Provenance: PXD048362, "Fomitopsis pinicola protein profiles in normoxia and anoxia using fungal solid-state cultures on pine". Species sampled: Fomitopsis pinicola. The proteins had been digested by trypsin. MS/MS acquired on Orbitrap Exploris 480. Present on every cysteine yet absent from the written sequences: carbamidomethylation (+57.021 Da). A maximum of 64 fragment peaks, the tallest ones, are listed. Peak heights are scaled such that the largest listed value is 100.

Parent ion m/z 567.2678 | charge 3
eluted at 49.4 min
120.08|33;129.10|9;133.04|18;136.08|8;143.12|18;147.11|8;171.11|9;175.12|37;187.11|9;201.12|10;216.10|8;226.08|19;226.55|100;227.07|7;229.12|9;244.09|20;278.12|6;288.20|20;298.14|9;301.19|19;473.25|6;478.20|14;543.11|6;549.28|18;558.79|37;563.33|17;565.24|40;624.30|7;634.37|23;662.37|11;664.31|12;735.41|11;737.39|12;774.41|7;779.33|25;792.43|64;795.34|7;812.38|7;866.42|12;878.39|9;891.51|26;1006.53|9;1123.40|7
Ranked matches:
  SPHVGAICVDVSGMDR, probability 99%
Modified residues: only the fixed ones | Theoretical neutral mass: 1698.7818 Da | Precursor mass error: -0.1 ppm | Explained intensity: 24% | Bond coverage: 8 of 15 | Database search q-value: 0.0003 | Order taken from the database: S1-A6, G13-D15
Assigned peaks: y5 565.24, y1 175.12, y7 779.33, b6 549.28, C(cam) immonium 133.04, y4 478.20, y6 664.31, b7 662.37, y8 878.39